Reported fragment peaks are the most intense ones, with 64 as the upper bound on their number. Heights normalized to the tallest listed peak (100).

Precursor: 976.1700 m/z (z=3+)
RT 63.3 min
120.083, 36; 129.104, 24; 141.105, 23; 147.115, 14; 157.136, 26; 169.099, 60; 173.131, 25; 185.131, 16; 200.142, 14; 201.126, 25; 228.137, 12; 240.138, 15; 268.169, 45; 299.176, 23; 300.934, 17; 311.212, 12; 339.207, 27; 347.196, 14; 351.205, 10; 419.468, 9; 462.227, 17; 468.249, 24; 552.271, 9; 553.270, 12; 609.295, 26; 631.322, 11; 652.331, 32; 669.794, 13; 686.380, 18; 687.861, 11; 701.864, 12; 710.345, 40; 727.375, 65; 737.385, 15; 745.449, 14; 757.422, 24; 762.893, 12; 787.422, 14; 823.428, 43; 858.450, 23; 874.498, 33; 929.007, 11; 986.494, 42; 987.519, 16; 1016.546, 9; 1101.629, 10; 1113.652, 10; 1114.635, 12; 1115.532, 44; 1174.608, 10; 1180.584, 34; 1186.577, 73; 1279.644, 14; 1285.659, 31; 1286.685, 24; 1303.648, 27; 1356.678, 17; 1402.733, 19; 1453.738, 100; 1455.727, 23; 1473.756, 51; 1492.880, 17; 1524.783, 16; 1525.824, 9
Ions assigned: 120.08 imm(F); 129.10 y1-H2O; 141.11 internal AP-CO; 147.12 y1; 169.10 internal AP; 173.13 a2; 200.14 internal LN-CO; 201.13 b2; 228.14 internal LN; 240.14 internal APA; 268.17 internal VAP; 339.21 internal VAPA; 347.20 y3; 462.23 y4; 468.25 internal PAVAE; 609.30 y5; 652.33 b12++; 701.86 b13++; 710.35 y6; 727.38 y13++; 737.39 b14++; 762.89 y14++; 823.43 y7; 986.49 y8; 1115.53 y9; 1174.61 b11; 1186.58 y10; 1285.66 y11; 1303.65 b12; 1356.68 y12; 1402.73 b13; 1453.74 y13; 1473.76 b14; 1524.78 y14
Best match: SLNN[Deamidated]SSIKESLEVAPAVAEYLTFDAEK
Assignment confidence: 0.55
Other candidates: SLN[Deamidated]NSSIKESLEVAPAVAEYLTFDAEK (prob. 0.40)
The doubt is over which residue is modified.

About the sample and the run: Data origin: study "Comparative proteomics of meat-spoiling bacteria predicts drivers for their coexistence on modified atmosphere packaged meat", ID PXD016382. Protein digestion was performed with trypsin. The peptide ions were fragmented by HCD; the mass spectrometer was Q Exactive HF-X.